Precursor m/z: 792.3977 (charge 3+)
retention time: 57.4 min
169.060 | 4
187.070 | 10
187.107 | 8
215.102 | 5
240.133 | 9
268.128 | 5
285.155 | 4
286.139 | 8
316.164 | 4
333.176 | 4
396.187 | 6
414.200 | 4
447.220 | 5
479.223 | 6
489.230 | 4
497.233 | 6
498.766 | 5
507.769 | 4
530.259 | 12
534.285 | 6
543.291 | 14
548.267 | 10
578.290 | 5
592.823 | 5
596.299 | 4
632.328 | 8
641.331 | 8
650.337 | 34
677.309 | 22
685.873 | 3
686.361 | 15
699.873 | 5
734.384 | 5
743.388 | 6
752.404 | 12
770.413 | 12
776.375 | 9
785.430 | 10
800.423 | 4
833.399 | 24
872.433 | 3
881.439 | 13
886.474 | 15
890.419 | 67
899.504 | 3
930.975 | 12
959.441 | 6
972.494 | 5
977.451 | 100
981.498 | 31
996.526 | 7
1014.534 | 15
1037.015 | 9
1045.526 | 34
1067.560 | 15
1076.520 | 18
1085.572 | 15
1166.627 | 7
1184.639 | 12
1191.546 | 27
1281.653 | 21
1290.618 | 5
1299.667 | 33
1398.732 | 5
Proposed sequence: EGVQTVRPFAVDVSGGVETNGEK
ID confidence: 99%
PTMs: none | Chemical formula: C101H163N29O37 | Mass error: -2.2 ppm | Measured neutral mass: 2374.171 Da
Marked peaks: {"333.176": "y3", "447.220": "y4", "548.267": "y5", "677.309": "y6", "776.375": "y7", "833.399": "y8", "890.419": "y9", "977.451": "y10", "489.230": "y10++", "1076.520": "y11", "1191.546": "y12", "1290.618": "y13", "881.439": "y17++", "930.975": "y18++", "981.498": "y19++", "1045.526": "y20++", "187.070": "b2", "286.139": "b3", "414.200": "b4", "770.413": "b7", "1014.534": "b9", "507.769": "b9++", "1085.572": "b10", "543.291": "b10++", "1184.639": "b11", "592.823": "b11++", "1299.667": "b12", "650.337": "b12++", "1398.732": "b13", "699.873": "b13++", "743.388": "b14++", "530.259": "y5-H2O", "959.441": "y10-H2O", "872.433": "y17-H2O++", "972.494": "y19-H2O++", "1037.015": "y20-NH3++", "169.060": "b2-H2O", "268.128": "b3-H2O", "396.187": "b4-H2O", "497.233": "b5-H2O", "596.299": "b6-H2O", "752.404": "b7-H2O", "996.526": "b9-H2O", "498.766": "b9-H2O++", "1067.560": "b10-H2O", "534.285": "b10-H2O++", "1166.627": "b11-H2O", "1281.653": "b12-H2O", "641.331": "b12-H2O++", "734.384": "b14-H2O++", "187.107": "VS internal", "215.102": "VD internal", "285.155": "GVQ internal", "316.164": "PFA internal"}

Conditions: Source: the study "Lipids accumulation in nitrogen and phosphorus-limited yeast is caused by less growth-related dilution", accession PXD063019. Organisms in this study: Yarrowia lipolytica and Rhodotorula toruloides. The protease here was trypsin. How were the ions fragmented? By HCD.